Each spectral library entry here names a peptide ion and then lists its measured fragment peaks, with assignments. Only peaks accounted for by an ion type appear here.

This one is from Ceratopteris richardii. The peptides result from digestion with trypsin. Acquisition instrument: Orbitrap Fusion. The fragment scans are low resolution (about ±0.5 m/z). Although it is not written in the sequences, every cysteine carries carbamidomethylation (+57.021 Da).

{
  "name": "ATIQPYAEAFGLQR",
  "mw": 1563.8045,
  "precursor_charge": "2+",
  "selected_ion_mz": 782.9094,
  "moz": [414.04, 473.27, 576.35, 620.19, 691.27, 696.60, 745.29, 773.85, 820.27, 857.28, 891.25, 1092.34, 1151.33, 1152.31],
  "height": [9, 11, 11, 11, 8, 7, 6, 23, 11, 10, 6, 8, 100, 82],
  "label": ["b4", "y4", "y10^2", "y5", "y6", "y12^2", "b7", "p-18^2", "y7", "b8-17", "y8", "b10", "y10", "y10 isotope"]
}
Probability: 99%

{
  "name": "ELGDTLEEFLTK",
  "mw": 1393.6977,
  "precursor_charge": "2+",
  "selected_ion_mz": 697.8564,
  "moz": [248.12, 361.12, 397.05, 498.09, 508.21, 509.10, 576.56, 611.05, 633.19, 637.21, 638.21, 688.49, 740.13, 766.20, 767.19, 869.12, 879.22, 980.27, 981.32, 1016.32, 1095.23, 1129.32, 1152.32, 1153.24, 1230.29],
  "height": [13, 17, 12, 52, 22, 9, 9, 28, 25, 44, 16, 25, 18, 100, 47, 12, 46, 38, 26, 20, 10, 14, 41, 37, 14],
  "label": ["y2", "y3", "b4-18", "b5-18", "y4", "y4 isotope", "y10^2", "b6-18", "y11^2", "y5", "y5 isotope", "p-18^2", "b7-18", "y6", "y6 isotope", "b8-18", "y7", "y8", "y8 isotope", "b9-18", "y9", "b10-18", "y10", "y10 isotope", "b11-18"]
}
Probability: 99%

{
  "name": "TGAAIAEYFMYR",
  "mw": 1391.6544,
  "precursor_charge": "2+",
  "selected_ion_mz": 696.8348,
  "moz": [230.02, 301.28, 414.20, 467.15, 469.26, 596.18, 614.30, 616.31, 779.30, 908.38, 979.43, 980.37, 1092.47],
  "height": [10, 14, 17, 10, 15, 16, 12, 23, 32, 28, 100, 42, 20],
  "label": ["b3", "b4", "b5", "b6-18", "y3", "b7-18", "b7", "y4", "y5", "y6", "y7", "y7 isotope", "y8"]
}
Probability: 99%

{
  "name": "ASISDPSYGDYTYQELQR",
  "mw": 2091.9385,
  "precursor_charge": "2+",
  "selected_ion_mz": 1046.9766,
  "moz": [416.18, 545.17, 673.45, 810.47, 836.53, 868.02, 1272.57, 1273.69, 1420.59, 1421.77, 1435.80, 1522.67, 1619.78, 1620.68, 1803.78],
  "height": [17, 12, 17, 100, 18, 16, 35, 34, 38, 13, 22, 27, 49, 48, 13],
  "label": ["y3", "y4", "y5", "y13^2", "y6", "y14^2", "y10", "y10 isotope", "b13", "b13 isotope", "y11", "y12", "y13", "y13 isotope", "y15-18"]
}
Probability: 99%